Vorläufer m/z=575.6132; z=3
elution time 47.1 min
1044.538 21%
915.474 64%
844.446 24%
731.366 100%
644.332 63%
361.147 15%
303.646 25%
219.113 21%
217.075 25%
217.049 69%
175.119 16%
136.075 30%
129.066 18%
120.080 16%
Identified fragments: 120.080: Imm-F, 129.066: b2, 136.075: Imm-Y, 175.119: y1, 219.113: int(AF), 644.332: y5, 731.366: y6, 844.446: y7, 915.474: y8, 1044.538: y9
Best hit: GANGYAFEAISPEKDR (0.90)
Mods: none | Formula: C75H113N21O26 | Monoisotopic mass: 1723.8166 Da | Matched intensity: 74% | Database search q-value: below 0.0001 | Protein match: CppA family protein (IGS65_005875, A0AAX1K0A5) | Position in protein: 102-117 | Species: Streptococcus mutans | Residues whose order the peaks leave open: G1-A2, N3-F7, P12-D15

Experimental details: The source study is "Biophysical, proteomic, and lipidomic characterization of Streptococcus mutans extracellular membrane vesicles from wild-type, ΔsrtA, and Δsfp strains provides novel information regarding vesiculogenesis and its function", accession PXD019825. The material is from Streptococcus mutans serotype C. Experimental condition: material: cytoplasmic membrane; medium: Terleckyj defined medium; genotype: sfp deletion. Protein digestion was performed with trypsin. The peptides were measured on Q Exactive HF.